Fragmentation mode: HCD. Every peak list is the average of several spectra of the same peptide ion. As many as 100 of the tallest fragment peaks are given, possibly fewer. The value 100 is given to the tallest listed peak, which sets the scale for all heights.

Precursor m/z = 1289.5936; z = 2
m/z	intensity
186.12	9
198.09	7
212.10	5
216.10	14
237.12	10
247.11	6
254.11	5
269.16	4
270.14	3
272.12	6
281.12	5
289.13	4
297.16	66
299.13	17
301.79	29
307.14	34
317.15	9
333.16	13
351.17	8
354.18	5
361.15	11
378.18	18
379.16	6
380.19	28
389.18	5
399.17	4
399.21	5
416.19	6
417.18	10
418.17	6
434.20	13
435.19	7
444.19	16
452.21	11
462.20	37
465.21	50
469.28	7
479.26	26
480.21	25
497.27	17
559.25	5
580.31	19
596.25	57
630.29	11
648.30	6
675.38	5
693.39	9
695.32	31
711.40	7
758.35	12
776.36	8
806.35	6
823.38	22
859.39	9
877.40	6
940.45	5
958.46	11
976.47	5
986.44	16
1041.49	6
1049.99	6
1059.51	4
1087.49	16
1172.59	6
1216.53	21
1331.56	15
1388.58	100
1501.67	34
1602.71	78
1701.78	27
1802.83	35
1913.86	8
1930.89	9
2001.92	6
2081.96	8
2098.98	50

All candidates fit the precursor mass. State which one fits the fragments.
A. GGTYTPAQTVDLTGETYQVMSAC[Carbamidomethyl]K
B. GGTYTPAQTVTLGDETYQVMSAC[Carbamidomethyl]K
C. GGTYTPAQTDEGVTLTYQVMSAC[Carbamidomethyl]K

B (GGTYTPAQTVTLGDETYQVMSAC[Carbamidomethyl]K).

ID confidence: 99%
Fragment assignments:
mz,ion
198.09,b3-H2O+
216.10,b3+
270.14,int. TPA
289.13,y2-H2O+
297.16,int. PAQ
307.14,y2+
351.17,a4+
361.15,b4-H2O+
378.18,y3+
379.16,b4+
389.18,int. VMSA
452.21,a5+
462.20,b5-H2O+
465.21,y4+
480.21,b5+
497.27,int. PAQTV
559.25,b6-H2O+
596.25,y5+
630.29,b7-H2O+
648.30,b7+
695.32,y6+
758.35,b8-H2O+
776.36,b8+
806.35,y7-NH3+
823.38,y7+
859.39,b9-H2O+
877.40,b9+
958.46,b10-H2O+
976.47,b10+
986.44,y8+
1049.99,y19++
1059.51,b11-H2O+
1087.49,y9+
1172.59,b12-H2O+
1216.53,y10+
1331.56,y11+
1388.58,y12+
1501.67,y13+
1602.71,y14+
1701.78,y15+
1802.83,y16+
1913.86,y17-NH3+
1930.89,y17+
2001.92,y18+
2081.96,y19-NH3+
2098.98,y19+